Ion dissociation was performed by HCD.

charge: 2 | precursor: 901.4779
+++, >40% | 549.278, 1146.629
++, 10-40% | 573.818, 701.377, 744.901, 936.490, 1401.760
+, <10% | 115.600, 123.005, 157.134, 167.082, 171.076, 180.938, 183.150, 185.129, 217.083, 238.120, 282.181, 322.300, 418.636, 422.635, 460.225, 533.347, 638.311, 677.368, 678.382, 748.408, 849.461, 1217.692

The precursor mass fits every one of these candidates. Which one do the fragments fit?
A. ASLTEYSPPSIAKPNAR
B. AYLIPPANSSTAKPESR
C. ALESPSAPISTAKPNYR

Final answer: C, ALESPSAPISTAKPNYR. A count of matched b and y ions gives 0 for A, 0 for B and 11 for C.

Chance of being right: 0.99
Assignments: 157.134 -> a2, 185.129 -> b2, 217.083 -> int. ES, 282.181 -> int. API, 549.278 -> y4, 573.818 -> y10++, 638.311 -> b7-H2O, 677.368 -> y5, 701.377 -> y13++, 744.901 -> y14++, 748.408 -> y6, 849.461 -> y7, 936.490 -> y8, 1146.629 -> y10, 1401.760 -> y13